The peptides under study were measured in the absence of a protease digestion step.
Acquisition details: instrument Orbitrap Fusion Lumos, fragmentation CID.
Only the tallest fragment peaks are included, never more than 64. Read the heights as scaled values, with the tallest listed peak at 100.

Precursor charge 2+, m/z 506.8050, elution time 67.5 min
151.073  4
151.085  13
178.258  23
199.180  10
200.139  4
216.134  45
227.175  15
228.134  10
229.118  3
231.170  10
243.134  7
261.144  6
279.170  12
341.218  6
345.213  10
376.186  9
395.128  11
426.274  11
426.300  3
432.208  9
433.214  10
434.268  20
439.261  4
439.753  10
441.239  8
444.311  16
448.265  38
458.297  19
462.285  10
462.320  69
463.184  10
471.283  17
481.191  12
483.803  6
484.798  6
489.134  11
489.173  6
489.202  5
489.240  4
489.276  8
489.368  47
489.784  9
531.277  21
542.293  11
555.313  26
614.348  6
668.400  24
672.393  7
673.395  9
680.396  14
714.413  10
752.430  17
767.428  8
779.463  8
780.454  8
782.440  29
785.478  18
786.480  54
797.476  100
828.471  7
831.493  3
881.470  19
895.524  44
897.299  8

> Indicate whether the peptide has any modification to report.
None.

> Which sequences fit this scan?
SKPEILNLV
Confidence: 99%

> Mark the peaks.
216.134,b2
231.170,y2
341.218,int ILN
345.213,y3
439.261,b8-H2O(2+)
439.753,b8-NH3(2+)
448.265,b8(2+)
458.297,y4
555.313,b5
668.400,b6
680.396,int PEILNL
779.463,y7-H2O
780.454,y7-NH3
782.440,b7
797.476,y7
895.524,b8

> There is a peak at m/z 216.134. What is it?
That's b2 at m/z 216.134, in other words the first 2 residues (SK), charge 1+.

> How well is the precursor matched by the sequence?
The error is -1.0 ppm, given a calculated m/z of 506.8055.

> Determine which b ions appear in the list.
b2, b5, b6, b7 and b8.

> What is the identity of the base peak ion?
The signal at m/z 797.476 corresponds to y7, namely the last 7 residues (PEILNLV), charge 1+.